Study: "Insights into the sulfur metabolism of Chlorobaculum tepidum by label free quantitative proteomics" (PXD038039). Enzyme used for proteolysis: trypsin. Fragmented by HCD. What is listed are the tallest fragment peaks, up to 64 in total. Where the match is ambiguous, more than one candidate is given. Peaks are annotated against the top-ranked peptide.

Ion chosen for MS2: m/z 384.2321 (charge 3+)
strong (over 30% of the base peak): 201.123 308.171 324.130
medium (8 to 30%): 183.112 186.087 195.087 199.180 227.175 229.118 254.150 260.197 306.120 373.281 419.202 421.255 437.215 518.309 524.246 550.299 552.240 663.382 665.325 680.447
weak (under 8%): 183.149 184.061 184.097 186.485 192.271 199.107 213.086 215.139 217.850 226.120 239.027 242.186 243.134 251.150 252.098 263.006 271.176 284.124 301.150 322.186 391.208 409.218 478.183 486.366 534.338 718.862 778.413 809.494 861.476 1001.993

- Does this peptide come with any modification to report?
  No.

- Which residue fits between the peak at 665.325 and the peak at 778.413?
  The difference is 113.088, which corresponds to leucine or isoleucine (L/I), residue mass 113.084.

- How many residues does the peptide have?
  Number of residues: 10.

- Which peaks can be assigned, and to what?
  201.123: a2, 229.118: b2, 242.186: y2-H2O, 260.197: y2, 306.120: int EGH-H2O, 308.171: int GHI, 324.130: int EGH, 373.281: y3, 421.255: int GHII, 437.215: int LEGH, 486.366: y4, 665.325: b6, 680.447: y6, 778.413: b7, 809.494: y7

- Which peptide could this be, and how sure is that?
  IDLEGHIIIK
Estimated confidence: 99%
Alternatives: none in contention

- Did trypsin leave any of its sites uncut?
  None present.

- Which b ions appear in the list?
  b2, b6 and b7.

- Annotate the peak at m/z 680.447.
  m/z 680.447 represents y6, namely the last 6 residues (GHIIIK), charge 1+.